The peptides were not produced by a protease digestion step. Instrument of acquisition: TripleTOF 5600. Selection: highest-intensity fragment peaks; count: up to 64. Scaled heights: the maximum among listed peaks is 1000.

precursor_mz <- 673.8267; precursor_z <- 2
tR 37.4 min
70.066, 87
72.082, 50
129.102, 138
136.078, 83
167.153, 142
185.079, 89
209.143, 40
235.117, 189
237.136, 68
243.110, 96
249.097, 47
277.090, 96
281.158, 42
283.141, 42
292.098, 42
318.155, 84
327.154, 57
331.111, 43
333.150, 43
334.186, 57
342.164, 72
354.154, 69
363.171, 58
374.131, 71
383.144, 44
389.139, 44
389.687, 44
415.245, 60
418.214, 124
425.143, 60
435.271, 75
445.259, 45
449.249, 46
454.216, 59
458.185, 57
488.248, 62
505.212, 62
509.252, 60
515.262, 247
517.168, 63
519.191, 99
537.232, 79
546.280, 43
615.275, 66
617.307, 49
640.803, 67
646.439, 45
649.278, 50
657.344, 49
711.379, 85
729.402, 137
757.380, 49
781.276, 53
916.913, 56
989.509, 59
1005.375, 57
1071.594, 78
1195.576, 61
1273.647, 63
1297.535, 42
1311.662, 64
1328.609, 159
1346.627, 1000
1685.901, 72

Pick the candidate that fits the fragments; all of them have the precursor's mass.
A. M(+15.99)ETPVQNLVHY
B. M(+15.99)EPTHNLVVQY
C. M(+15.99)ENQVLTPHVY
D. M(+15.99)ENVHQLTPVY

Option: C; peptide: M(+15.99)ENQVLTPHVY. Matches (b and y ions) = 2 for A, 2 for B, 5 for C and 1 for D.

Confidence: firm, 99%
Peak annotations:
70.066 imm. P
72.082 imm. V
136.078 imm. Y
249.097 a2
277.090 b2
281.158 y2
418.214 y3
515.262 y4
519.191 b4
711.379 y6-H2O
729.402 y6